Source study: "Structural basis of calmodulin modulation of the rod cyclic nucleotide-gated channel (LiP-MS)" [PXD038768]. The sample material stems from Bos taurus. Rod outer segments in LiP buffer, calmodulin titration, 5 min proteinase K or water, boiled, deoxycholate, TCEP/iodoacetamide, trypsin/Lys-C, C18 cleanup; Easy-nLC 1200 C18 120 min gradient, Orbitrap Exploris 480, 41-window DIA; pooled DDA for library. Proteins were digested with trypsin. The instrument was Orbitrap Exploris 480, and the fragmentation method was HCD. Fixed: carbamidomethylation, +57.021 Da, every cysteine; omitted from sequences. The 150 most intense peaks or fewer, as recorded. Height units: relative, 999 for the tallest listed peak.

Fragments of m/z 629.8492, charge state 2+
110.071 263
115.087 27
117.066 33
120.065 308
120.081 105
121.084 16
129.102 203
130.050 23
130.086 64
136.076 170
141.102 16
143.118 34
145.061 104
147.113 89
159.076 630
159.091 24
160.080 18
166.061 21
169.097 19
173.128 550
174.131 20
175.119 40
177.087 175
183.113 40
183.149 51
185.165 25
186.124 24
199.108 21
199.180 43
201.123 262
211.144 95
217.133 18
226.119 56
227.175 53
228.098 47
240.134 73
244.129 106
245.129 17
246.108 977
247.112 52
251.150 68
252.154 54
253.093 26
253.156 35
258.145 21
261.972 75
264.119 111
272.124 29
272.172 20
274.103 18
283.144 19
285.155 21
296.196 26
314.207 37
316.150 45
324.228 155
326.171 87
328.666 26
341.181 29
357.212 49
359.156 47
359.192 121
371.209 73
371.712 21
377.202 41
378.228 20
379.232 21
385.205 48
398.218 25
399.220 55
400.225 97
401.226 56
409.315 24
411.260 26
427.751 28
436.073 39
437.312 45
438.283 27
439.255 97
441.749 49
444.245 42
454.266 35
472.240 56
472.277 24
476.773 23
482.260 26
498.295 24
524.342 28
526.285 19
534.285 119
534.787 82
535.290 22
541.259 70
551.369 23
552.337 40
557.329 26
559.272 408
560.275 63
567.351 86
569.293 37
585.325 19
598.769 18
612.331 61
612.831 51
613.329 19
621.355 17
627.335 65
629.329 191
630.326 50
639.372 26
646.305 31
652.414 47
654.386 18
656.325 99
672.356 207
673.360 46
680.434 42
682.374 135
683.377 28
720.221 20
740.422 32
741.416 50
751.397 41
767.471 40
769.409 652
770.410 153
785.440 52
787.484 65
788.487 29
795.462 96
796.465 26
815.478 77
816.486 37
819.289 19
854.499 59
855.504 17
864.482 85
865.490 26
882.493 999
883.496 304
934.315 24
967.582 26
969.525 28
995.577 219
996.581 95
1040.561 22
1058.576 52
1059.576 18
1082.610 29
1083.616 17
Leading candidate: SLDKDPLLLSGT (99%)
Theoretical neutral mass: 1257.6816 Da
Precursor mass error: +1.8 ppm
Matched intensity: 66%
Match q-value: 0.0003
Neutral mass: 1257.684 Da
Order taken from the database: S1-L2
What each peak is:
mz,ion
117.066,internal SG-CO
120.065,y1
145.061,internal SG
159.076,y2-H2O
160.080,y2-H2O 13C
173.128,a2
174.131,a2 13C
177.087,y2
183.113,b2-H2O
183.149,internal PL-CO
199.180,internal LL-CO
201.123,b2
211.144,internal PL
227.175,internal LL
240.134,internal LSG-H2O
244.129,internal DK
246.108,y3-H2O
247.112,y3-H2O 13C
258.145,internal LSG
264.119,y3
296.196,internal LLS-H2O
314.207,internal LLS
316.150,b3
324.228,internal PLL
326.171,internal DPL
328.666,b6++
341.181,internal KDP
357.212,internal LDK
359.156,internal DKD
359.192,y4-H2O
377.202,y4
385.205,b7++
437.312,internal PLLL
439.255,internal DPLL
441.749,b8++
444.245,b4
454.266,internal KDPL
472.240,internal LDKD
472.277,y9++
498.295,b9++
524.342,internal PLLLS
541.259,b5-H2O
559.272,b5
560.275,b5 13C
656.325,b6
741.416,a7
751.397,b7-H2O
769.409,b7
770.410,b7 13C
854.499,a8
855.504,a8 13C
864.482,b8-H2O
865.490,b8-H2O 13C
882.493,b8
883.496,b8 13C
967.582,a9
995.577,b9
996.581,b9 13C
1040.561,y10-H2O
1058.576,y10
1059.576,y10 13C
1082.610,b10
1083.616,b10 13C